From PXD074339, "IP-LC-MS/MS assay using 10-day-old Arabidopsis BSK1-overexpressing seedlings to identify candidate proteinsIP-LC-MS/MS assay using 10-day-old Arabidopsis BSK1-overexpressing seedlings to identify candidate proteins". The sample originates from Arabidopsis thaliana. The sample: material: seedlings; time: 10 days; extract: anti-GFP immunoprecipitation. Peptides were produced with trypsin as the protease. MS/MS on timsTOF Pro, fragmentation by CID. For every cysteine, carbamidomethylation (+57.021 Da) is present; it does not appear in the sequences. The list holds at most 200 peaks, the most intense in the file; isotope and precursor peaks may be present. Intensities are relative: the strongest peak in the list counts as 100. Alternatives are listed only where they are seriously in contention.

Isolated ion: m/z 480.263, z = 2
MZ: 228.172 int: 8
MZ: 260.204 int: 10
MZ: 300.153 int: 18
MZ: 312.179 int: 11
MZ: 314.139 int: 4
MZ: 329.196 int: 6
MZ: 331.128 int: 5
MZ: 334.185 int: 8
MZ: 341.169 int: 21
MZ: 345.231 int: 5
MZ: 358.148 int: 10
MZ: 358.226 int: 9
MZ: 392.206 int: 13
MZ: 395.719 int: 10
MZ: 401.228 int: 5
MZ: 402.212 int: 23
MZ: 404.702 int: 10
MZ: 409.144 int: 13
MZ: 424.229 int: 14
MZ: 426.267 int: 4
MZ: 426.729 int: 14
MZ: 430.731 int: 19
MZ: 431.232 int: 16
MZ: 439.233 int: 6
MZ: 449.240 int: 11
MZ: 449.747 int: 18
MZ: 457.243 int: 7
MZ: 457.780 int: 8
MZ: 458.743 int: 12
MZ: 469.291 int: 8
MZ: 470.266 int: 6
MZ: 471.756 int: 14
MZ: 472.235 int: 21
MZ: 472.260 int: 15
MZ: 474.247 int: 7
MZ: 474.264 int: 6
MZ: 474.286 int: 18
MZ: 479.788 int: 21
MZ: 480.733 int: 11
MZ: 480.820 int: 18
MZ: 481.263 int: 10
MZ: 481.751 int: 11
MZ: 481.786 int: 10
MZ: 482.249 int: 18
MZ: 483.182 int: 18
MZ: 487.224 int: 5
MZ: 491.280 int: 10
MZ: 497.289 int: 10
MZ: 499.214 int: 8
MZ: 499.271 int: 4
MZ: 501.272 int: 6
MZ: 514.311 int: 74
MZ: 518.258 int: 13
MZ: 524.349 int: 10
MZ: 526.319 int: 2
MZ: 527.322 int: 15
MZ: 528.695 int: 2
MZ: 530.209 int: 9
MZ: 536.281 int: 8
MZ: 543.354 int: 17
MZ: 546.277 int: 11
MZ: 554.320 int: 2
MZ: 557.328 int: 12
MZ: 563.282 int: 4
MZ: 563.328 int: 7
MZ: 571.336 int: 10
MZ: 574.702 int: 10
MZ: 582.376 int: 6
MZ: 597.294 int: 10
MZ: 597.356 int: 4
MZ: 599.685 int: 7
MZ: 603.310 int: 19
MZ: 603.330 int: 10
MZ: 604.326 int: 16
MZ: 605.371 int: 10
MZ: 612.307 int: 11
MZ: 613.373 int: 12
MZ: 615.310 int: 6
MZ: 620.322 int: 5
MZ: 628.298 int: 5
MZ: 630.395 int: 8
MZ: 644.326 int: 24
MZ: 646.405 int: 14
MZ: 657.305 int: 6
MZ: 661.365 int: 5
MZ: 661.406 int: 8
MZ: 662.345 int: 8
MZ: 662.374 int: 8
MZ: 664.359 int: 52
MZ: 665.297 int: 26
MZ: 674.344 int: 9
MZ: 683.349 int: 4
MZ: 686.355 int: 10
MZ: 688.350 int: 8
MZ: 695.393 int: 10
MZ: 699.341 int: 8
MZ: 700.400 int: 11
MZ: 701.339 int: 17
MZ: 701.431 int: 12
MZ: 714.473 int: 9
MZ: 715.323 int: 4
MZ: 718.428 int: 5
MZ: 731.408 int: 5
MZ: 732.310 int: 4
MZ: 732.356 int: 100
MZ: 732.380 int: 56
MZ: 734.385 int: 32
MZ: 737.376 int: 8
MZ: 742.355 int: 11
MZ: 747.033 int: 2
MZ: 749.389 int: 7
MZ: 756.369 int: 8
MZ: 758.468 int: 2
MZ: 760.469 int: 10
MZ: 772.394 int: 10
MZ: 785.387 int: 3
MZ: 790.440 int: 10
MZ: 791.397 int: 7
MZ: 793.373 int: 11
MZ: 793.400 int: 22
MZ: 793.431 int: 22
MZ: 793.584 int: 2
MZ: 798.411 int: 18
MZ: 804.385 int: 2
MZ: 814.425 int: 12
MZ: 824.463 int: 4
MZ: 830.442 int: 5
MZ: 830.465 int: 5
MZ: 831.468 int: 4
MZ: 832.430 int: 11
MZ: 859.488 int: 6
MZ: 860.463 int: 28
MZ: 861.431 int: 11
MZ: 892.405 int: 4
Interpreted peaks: 228.172 b2; 345.231 y3; 430.731 y7(2+); 431.232 y7(2+) iso1; 457.243 y4-17; 471.756 p-17(2+); 472.260 p-17(2+) iso1; 474.264 y4; 597.294 b5-18; 603.310 y5; 615.310 b5; 715.323 y6-17; 732.356 y6; 860.463 y7
Suggested sequence: VKEEEGLR
Match confidence: very strong
Share of listed intensity explained: 16% | Bonds covered: 5 of 7 | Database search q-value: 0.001 | Measured neutral mass: 958.511 Da | Order not shown by the fragments: G6-R8